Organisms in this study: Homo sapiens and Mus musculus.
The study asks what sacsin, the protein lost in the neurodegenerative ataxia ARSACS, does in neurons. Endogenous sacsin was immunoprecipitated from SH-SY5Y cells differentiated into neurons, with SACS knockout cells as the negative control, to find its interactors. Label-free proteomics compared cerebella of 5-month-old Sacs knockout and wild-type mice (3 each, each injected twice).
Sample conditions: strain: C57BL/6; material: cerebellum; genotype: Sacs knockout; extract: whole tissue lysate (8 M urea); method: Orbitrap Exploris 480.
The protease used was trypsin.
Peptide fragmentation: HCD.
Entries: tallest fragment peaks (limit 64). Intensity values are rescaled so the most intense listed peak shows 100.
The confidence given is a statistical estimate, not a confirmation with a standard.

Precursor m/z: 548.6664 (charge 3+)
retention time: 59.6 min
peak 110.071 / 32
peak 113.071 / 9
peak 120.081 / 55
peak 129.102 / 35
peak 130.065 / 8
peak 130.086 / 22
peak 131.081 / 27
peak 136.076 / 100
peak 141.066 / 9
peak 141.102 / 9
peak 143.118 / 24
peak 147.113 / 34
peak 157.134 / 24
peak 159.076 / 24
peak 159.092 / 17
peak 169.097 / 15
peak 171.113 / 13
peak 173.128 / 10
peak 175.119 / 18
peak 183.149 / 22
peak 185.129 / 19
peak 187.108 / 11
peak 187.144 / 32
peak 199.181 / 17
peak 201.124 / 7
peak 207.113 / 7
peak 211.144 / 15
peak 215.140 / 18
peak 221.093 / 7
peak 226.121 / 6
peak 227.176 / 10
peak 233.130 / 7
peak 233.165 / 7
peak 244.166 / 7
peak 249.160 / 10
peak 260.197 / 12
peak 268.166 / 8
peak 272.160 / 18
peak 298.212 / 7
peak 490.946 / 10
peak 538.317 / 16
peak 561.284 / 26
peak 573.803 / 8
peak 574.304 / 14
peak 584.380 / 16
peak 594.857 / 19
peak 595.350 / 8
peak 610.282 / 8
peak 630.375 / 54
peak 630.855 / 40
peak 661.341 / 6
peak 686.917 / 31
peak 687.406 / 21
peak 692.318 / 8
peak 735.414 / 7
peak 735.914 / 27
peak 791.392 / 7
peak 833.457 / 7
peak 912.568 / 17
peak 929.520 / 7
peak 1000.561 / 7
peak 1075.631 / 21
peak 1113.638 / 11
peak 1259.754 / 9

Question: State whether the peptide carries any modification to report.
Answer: No.

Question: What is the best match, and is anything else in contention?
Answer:
#1 SALLALYTARPGGILK, 99%

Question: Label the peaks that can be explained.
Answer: [(129.102, "y1-H2O"), (130.086, "y1-NH3"), (131.081, "a2"), (136.076, "Imm-Y"), (141.066, "b2-H2O"), (143.118, "GI-CO internal"), (147.113, "y1"), (157.134, "AL-CO internal"), (159.076, "b2"), (171.113, "GI internal"), (185.129, "AL internal"), (187.144, "y3++"), (199.181, "LL-CO internal"), (227.176, "LL internal"), (244.166, "y5++"), (260.197, "y2"), (272.160, "b3"), (298.212, "ALL internal"), (538.317, "y10++"), (584.380, "y6"), (594.857, "y11++"), (630.375, "y12++"), (686.917, "y13++"), (912.568, "y9"), (1075.631, "y10"), (1259.754, "y12")]